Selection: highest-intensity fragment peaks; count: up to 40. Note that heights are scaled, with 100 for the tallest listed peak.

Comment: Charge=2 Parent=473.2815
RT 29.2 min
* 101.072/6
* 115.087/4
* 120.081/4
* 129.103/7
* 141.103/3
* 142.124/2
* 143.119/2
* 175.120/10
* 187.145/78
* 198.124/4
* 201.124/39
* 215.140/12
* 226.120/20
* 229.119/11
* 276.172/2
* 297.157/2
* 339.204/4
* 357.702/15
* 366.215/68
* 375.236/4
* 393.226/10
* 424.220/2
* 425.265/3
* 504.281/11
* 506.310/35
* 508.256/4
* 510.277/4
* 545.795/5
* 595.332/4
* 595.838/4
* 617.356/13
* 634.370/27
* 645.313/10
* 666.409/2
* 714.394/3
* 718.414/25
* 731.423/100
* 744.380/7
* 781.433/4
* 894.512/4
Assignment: TIPQLFAR - 50%; or TIPQIFAR - 50%
These differ only by I and L, which have the same mass.
Matched peaks, taking the likeliest candidate:
| m/z | ion |
|---|---|
| 175.120 | y1 |
| 393.226 | y3 |
| 506.310 | y4 |
| 634.370 | y5 |
| 731.423 | y6 |
| 366.215 | y6^2 |
| 215.140 | b2 |
| 714.394 | y6-NH3 |
| 357.702 | y6-NH3^2 |
| 187.145 | a2 |
| 198.124 | int PQ-CO |
| 226.120 | int PQ |
| 339.204 | int IPQ |
| 101.072 | immonium Q |
| 120.081 | immonium F |

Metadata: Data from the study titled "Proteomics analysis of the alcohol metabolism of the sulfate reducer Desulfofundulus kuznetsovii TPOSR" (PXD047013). Taxon: Desulfofundulus sp. TPOSR. The sample: strain: TPOSR (DSM 110707); genome: GCF_011393055.1; material: cells; treatment: lactate (20 mM) as electron donor; time: mid-exponential phase. Proteins were subjected to digestion with trypsin. The measurements used Orbitrap Exploris 480 as the mass spectrometer and HCD for fragmentation.